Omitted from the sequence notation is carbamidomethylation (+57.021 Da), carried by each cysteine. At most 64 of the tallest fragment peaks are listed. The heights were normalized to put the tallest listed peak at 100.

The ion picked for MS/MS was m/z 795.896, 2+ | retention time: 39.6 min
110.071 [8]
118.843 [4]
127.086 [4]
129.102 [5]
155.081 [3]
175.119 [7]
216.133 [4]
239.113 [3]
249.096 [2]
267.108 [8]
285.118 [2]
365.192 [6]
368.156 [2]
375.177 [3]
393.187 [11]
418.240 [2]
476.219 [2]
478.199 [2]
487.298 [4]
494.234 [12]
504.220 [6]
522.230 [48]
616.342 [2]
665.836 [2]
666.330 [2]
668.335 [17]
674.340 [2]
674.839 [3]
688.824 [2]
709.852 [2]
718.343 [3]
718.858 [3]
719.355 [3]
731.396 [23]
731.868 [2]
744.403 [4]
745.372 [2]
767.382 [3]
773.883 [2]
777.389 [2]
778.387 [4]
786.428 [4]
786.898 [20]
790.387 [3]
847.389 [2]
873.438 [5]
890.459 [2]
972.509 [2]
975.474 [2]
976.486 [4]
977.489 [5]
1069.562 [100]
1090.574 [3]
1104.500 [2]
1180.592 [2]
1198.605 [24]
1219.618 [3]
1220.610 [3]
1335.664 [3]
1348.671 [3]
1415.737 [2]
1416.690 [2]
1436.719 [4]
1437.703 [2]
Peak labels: 175.119 -> y1; 487.298 -> y4; 616.342 -> y5; 744.403 -> y6; 873.438 -> y7; 972.509 -> y8; 1069.562 -> y9; 1198.605 -> y10; 1335.664 -> y11; 668.335 -> y11^2+; 1436.719 -> y12; 718.858 -> y12^2+; 767.382 -> y13^2+; 155.081 -> b2; 393.187 -> b4; 522.230 -> b5; 718.343 -> b7; 847.389 -> b8; 1104.500 -> b10; 1416.690 -> b13; 1180.592 -> y10-H2O; 709.852 -> y12-H2O^2+; 375.177 -> b4-H2O; 504.220 -> b5-H2O; 127.086 -> a2; 365.192 -> a4; 494.234 -> a5; 786.898 -> p-H2O^2+; 239.113 -> internal TH; 249.096 -> internal HE-H2O; 267.108 -> internal HE; 368.156 -> internal THE; 110.071 -> imm(H); 719.355 -> y12^2+ 13C
Suggested sequence: GPTHEPVEQEAQIR - 0.99
Modifications: none
Molecular formula: C67H107N21O24
Calculated mass: 1589.7798 Da
Explained intensity: 77%
Cleavages seen: 11 of 13
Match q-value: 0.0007
Measured neutral mass: 1589.777 Da

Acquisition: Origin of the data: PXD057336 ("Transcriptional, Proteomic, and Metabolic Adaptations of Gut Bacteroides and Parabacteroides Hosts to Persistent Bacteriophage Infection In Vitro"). The protease here was trypsin. Fragmentation by HCD; spectra measured on Orbitrap Exploris 480.